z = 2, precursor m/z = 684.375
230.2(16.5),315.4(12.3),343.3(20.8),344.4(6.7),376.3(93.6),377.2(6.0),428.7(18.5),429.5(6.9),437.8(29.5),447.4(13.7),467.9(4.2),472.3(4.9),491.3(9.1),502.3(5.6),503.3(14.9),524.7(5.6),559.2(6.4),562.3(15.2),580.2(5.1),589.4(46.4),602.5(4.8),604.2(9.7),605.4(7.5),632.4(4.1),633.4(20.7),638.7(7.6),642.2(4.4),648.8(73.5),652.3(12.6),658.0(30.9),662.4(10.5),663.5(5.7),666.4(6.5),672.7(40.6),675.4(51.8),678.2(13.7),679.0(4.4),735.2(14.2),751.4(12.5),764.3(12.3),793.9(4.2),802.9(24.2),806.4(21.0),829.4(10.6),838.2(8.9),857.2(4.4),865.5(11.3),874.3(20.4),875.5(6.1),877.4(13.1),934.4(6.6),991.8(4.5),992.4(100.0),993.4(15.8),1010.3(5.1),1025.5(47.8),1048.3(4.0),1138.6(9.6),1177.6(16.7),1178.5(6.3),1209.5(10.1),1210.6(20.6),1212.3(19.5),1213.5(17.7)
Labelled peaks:
- y1 +K[+229.1629], 376.3
- y2 +D, 491.3
- y3 +A, 562.3
- y4 +A, 633.4
- y5 +M, 764.3
- y6 +T, 865.5
- y7 +C[+57.0215], 1025.5
- b1 +[+229.1629]-I, 343.3
- b2 +C[+57.0215], 503.3
- b3 +T, 604.2
- b4 +M, 735.2
- b5 +A, 806.4
- b6 +A, 877.4
- b7 +D, 992.4
- a1, 315.4
- p-H2O(2+), 675.4
- y1+i, 377.2
- b7+i, 993.4
Ranking: {"[+229.1629]-IC[+57.0215]TMAADK[+229.1629]": "almost certain, 99%"}
Chemical formula: C52[13C]8H104N12[15N]2O17S2 | Theoretical neutral mass: 1366.7354 Da | Matched intensity: 45% | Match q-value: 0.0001 | Species: Mus musculus | Measured neutral mass: 1366.735 Da | Residues the ladder does not order: none

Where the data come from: The sample material stems from Mus musculus. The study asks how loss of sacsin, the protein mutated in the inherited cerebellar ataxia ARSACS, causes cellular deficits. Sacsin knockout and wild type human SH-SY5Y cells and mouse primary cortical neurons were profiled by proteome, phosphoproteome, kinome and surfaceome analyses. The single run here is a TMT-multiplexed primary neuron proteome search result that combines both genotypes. Protease used: trypsin. Ion dissociation was performed by CID. Fragments were measured at unit resolution, so match them within 0.5 m/z.